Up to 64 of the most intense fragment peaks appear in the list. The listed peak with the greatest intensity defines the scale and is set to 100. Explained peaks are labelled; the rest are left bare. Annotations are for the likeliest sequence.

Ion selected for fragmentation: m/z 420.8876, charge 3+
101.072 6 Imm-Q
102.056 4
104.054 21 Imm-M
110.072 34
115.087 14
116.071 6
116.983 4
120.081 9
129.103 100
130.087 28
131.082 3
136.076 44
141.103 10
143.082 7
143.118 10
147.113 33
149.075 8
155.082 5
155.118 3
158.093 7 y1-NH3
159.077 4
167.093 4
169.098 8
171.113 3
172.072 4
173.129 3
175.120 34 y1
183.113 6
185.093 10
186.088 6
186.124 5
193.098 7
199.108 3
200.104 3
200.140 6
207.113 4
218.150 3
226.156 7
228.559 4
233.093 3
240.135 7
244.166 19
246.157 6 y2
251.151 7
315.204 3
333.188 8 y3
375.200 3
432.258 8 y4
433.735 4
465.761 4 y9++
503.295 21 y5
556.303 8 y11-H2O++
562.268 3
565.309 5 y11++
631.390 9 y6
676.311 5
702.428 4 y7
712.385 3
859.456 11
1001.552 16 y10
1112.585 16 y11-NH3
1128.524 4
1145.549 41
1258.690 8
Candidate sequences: {"MQANNAKAVSAR": "very strong, 99%"}
PTMs: none; Error: +0.4 ppm; Share of listed intensity explained: 24%; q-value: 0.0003; Taxon: Mus musculus; Precursor neutral mass: 1259.641 Da; Stretches of unproven order: none

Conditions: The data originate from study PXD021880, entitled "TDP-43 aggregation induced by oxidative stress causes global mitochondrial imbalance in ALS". Sample: Mus musculus. The digestion used trypsin. Acquired on Q Exactive HF. Processing: isotope clusters collapsed and converted to charge 1; other peaks left as measured.